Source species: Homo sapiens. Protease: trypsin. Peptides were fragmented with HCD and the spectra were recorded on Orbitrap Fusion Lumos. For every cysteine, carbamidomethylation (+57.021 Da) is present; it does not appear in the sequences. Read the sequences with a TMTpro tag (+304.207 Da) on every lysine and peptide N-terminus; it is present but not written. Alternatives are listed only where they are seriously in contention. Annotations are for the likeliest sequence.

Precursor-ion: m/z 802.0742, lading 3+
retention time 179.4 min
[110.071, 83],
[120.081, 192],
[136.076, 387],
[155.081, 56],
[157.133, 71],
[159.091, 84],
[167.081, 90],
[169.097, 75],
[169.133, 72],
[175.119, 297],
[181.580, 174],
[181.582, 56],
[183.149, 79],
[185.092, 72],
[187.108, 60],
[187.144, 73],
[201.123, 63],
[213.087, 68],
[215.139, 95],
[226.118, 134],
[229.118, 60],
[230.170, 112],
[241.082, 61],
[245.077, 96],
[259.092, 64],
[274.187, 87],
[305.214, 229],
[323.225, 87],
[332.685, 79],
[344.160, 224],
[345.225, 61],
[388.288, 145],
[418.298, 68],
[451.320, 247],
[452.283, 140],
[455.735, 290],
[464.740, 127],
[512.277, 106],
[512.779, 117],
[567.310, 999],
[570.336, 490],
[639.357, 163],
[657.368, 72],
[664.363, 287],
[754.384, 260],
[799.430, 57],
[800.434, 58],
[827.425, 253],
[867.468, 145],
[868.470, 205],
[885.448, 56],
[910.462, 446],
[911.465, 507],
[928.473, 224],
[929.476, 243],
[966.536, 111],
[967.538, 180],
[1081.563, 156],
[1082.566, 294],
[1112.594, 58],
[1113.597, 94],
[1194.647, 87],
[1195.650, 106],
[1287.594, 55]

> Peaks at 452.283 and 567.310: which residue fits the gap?
That is a gap of 115.027, so it matches aspartate (D) (residue mass 115.027).

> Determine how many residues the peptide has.
The peptide is 18 residues long.

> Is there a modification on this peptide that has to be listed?
Yes. To report: phosphorylation on S13.

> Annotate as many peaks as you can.
120.081 -> imm F, 136.076 -> imm Y, 175.119 -> y1, 185.092 -> int DP-CO, 187.144 -> int TL-CO, 201.123 -> int ID-CO, 213.087 -> int DP, 215.139 -> int TL, 226.118 -> int PQ, 229.118 -> int ID, 274.187 -> y2, 305.214 -> intact tag, 345.225 -> y3, 452.283 -> b1, 567.310 -> b2, 570.336 -> y5, 639.357 -> y6-H3PO4, 664.363 -> b3, 754.384 -> y7-H3PO4, 799.430 -> a4, 800.434 -> a4 13C, 827.425 -> b4, 867.468 -> y8-H3PO4, 910.462 -> b5-H2O, 911.465 -> b5-H2O 13C, 928.473 -> b5, 929.476 -> b5 13C, 966.536 -> y9-H3PO4, 1081.563 -> y10-H3PO4, 1112.594 -> b7, 1194.647 -> y11-H3PO4, 1195.650 -> y11-H3PO4 13C

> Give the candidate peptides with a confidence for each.
1. FDPYTLAIDVLDS[+79.9663]PQAVR: 0.99

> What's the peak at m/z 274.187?
m/z 274.187 is due to y2, that is, the last 2 residues (VR), charge 1+.

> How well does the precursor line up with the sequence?
The calculated m/z is 802.0755, so the error is -1.7 ppm.

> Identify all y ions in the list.
y1, y2, y3 and y5.